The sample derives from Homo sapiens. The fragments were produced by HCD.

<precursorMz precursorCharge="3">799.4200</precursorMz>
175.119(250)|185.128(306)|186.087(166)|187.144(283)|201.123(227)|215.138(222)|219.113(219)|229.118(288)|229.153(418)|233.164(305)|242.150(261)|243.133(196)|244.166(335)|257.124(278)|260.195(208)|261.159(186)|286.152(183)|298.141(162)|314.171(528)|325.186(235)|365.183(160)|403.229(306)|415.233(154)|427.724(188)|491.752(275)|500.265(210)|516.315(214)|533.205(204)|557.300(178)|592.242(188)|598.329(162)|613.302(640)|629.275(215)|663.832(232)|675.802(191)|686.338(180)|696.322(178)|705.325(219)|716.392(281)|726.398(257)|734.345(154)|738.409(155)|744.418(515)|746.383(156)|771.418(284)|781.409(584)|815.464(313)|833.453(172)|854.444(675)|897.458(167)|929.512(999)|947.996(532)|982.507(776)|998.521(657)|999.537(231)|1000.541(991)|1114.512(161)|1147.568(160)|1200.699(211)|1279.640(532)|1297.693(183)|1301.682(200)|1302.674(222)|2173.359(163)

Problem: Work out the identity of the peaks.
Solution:
- 403.229: y4
- 516.315: y5
- 744.418: y7
- 815.464: y8
- 929.512: y9
- 1000.541: y10
- 1301.682: y13
- 613.302: b6
- 726.398: b7
- 854.444: b8
- 982.507: b9
- 201.123: y2-NH3
- 1279.640: b12-H2O
- 257.124: int(ANA)
- 1302.674: y13 isotope

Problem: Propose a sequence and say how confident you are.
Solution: MPPSTVLQQIDSVANADIINAAK (confidence 99%)

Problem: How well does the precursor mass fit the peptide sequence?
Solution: That is an error of -1.5 ppm, since the calculated m/z is 799.4212.